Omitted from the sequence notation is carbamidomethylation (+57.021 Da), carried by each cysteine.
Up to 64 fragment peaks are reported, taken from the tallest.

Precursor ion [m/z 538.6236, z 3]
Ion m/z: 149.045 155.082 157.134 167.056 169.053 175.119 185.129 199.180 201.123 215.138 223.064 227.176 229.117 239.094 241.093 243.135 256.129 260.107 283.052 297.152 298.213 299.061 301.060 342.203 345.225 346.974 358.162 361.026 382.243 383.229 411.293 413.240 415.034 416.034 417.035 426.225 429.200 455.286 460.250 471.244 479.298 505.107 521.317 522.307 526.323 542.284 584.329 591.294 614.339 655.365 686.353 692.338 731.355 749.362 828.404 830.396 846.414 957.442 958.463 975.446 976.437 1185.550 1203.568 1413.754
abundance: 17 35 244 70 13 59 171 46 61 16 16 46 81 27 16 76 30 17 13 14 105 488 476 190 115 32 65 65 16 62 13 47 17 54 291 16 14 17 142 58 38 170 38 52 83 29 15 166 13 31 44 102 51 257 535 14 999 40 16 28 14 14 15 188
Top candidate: AILLDLEPGTMDAVR (very strong, 99%)
Modified residues: none | Molecular formula: C70H120N18O23S | Calculated mass: 1612.8494 Da | Mass error: -0.3 ppm | Matched intensity: 61% | Backbone bonds with an ion: 12 of 14 | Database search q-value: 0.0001 | Order not fixed by the main ion series: A1-I2, A13-V14
Ion assignments:
y1: 175.119
y3: 345.225
y4: 460.250
y5: 591.294
y6: 692.338
y7: 749.362
y8: 846.414
y9: 975.446
y11: 1203.568
b2: 185.129
b3: 298.213
b4: 411.293
b5: 526.323
y7-H2O: 731.355
y8-H2O: 828.404
y9-H2O: 957.442
y11-H2O: 1185.550
a2: 157.134
int. PG: 155.082
int. IL-CO: 199.180
int. LD-CO: 201.123
int. LE-CO: 215.138
int. IL: 227.176
int. LD: 229.117
int. LE: 243.135
int. PGT: 256.129
int. LLD: 342.203
int. DLE: 358.162
int. ILLD: 455.286
int. LDLE: 471.244

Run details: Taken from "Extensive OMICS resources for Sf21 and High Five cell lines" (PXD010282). Species listed for the study: Spodoptera frugiperda and Trichoplusia ni. Conditions of this sample: strain: High Five; material: cells; extract: tryptic peptides, high pH reversed-phase prefractionated; method: MaxQuant Andromeda peak list, HCD FTMS. The peptides result from digestion with trypsin. Fragment m/z values are singly charged equivalents where a charge could be assigned, and as recorded otherwise.